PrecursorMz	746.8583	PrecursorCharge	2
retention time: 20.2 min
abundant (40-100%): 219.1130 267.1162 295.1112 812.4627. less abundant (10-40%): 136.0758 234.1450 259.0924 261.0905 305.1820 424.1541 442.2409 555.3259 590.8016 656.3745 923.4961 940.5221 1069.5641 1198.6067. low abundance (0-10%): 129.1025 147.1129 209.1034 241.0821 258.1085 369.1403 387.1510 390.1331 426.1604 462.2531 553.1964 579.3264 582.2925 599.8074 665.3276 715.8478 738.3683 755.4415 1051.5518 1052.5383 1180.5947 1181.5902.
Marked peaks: 147.1129 = y1 +K, 234.1450 = y2 +S, 305.1820 = y3 +A, 442.2409 = y4 +H, 555.3259 = y5 +L, 656.3745 = y6 +T, 755.4415 = y7 +V, 812.4627 = y8 +G, 940.5221 = y9 +Q, 1069.5641 = y10 +E, 1198.6067 = y11 +E, 599.8074 = y11^2+, 665.3276 = y12^2+ +M, 295.1112 = b2 +YM, 424.1541 = b3 +E, 553.1964 = b4 +E, 129.1025 = y1-18, 923.4961 = y9-17, 462.2531 = y9-17^2+, 1051.5518 = y10-18, 1052.5383 = y10-17, 1180.5947 = y11-18, 1181.5902 = y11-17, 590.8016 = y11-18^2+, 267.1162 = a2, 209.1034 = internal HA, 241.0821 = internal EE-18, 258.1085 = internal EQ, 259.0924 = internal EE, 261.0905 = internal ME, 369.1403 = internal EEQ-18, 387.1510 = internal EEQ, 390.1331 = internal MEE, 136.0758 = Imm-Y
Leading candidate: YMEEQGVTLHASK
Estimated confidence: 99%
Could also be: nothing close
Molecular formula: C64H101N17O22S | Calculated monoisotopic mass: 1491.7028 Da | Precursor mass error: -0.5 ppm | Bonds covered: 12 of 12 | Species: Photorhabdus laumondii

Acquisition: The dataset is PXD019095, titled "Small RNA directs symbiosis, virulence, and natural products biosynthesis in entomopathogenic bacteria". The sample was prepared from Photorhabdus laumondii. Digested with trypsin. Spectra were acquired on Q Exactive.